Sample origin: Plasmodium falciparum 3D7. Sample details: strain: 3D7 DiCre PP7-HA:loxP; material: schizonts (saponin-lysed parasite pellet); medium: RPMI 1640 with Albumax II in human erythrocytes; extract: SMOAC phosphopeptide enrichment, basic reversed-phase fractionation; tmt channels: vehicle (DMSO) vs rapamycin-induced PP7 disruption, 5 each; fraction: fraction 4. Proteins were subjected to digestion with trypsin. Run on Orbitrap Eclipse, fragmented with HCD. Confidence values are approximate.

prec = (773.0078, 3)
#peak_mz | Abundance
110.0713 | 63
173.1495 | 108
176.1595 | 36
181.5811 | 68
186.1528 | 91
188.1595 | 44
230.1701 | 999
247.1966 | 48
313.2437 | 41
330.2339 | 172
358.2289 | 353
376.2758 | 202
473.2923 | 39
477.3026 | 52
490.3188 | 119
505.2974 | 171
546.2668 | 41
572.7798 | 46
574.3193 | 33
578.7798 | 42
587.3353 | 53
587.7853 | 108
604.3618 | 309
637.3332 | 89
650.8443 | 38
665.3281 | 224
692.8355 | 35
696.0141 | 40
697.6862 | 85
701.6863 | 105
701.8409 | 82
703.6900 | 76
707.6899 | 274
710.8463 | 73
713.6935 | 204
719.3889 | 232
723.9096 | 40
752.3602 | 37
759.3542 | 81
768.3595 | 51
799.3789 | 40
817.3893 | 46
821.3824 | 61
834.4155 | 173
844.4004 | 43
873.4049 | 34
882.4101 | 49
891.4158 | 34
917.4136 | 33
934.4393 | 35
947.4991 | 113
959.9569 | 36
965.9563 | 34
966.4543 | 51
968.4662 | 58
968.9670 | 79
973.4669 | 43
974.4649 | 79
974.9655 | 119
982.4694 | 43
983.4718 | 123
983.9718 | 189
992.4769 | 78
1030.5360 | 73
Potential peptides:
1) [TMT6plex]-QFC[Carbamidomethyl]SS[Phospho]NRT[Phospho]IDDNNK[TMT6plex] (prob. 95%)
Monoisotopic mass: 2316.0013 Da
Backbone bonds with an ion: 10 of 13
Measured neutral mass: 2316.002 Da
Peak annotations: 230.17 = intact tag | 330.23 = a1 | 358.23 = b1 | 376.28 = y1 | 473.29 = y2-NH3 | 477.30 = a2 | 490.32 = y2 | 505.30 = b2 | 546.27 = b7-H3PO4++ | 587.34 = y3-NH3 | 604.36 = y3 | 637.33 = a3 | 650.84 = y9-H3PO4++ | 665.33 = b3 | 719.39 = y4 | 752.36 = b4 | 817.39 = y5-NH3 | 821.38 = b5-H3PO4 | 834.42 = y5 | 947.50 = y6 | 1030.54 = y7-H3PO4